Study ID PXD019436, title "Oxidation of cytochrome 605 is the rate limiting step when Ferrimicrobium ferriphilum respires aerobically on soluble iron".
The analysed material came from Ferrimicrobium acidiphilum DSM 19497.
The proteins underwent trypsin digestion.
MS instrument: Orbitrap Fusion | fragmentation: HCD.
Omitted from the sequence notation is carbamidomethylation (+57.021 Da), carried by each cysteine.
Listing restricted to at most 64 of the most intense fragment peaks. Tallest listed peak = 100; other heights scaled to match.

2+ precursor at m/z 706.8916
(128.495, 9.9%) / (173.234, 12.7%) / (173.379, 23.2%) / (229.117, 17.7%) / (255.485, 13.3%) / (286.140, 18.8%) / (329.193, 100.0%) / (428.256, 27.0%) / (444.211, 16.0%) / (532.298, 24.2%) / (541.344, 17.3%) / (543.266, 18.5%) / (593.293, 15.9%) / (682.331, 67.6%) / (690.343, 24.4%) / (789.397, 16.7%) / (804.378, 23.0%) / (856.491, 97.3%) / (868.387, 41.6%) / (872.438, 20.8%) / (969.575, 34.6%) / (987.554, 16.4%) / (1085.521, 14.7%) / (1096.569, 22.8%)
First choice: IDSQISDLLVPGR
Est. probability: 99%
Modifications: none | Monoisotopic mass: 1411.7671 Da | Error: +1.1 ppm | Share of listed intensity explained: 48% | Cleavages seen: 6 of 12 | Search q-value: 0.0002 | Source protein: NAD-specific glutamate dehydrogenase (gdhB, A0A0D8FYP6) | Organism: Ferrimicrobium acidiphilum | Measured neutral mass: 1411.769 Da | Cleavage: one end was not made by the enzyme | Stretches of unproven order: I1-D2, S3-Q4, S6-L8, P11-R13
Ion assignments: {"y3": 329.193, "y4": 428.256, "y5": 541.344, "y8": 856.491, "y9": 969.575, "b2": 229.117, "b4": 444.211, "b8": 872.438}